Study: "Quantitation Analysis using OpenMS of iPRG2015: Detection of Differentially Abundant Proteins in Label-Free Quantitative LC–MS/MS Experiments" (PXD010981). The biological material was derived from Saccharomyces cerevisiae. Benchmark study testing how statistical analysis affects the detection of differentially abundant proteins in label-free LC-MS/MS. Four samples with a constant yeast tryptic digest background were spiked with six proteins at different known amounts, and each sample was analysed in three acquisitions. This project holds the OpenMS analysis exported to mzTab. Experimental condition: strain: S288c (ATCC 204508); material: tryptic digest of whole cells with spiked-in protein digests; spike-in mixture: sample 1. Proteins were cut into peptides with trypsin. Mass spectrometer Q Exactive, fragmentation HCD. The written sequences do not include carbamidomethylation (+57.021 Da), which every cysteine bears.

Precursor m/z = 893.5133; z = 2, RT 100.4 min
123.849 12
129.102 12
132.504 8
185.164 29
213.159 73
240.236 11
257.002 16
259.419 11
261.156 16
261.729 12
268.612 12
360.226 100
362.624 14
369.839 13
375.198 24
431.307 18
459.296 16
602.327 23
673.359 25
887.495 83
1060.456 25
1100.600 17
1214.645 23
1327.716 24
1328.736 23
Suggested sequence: VLFVLNNVTLANLNNK (confidence 99%)
Share of listed intensity explained: 73% | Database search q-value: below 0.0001 | Protein's organism: Saccharomyces cerevisiae | Neutral mass: 1785.012 Da
Assignments:
y1-H2O 129.102
a2 185.164
b2 213.159
y2 261.156
b3 360.226
y3 375.198
b4 459.296
y5 602.327
y6 673.359
y8 887.495
y10 1100.600
y11 1214.645
y12 1327.716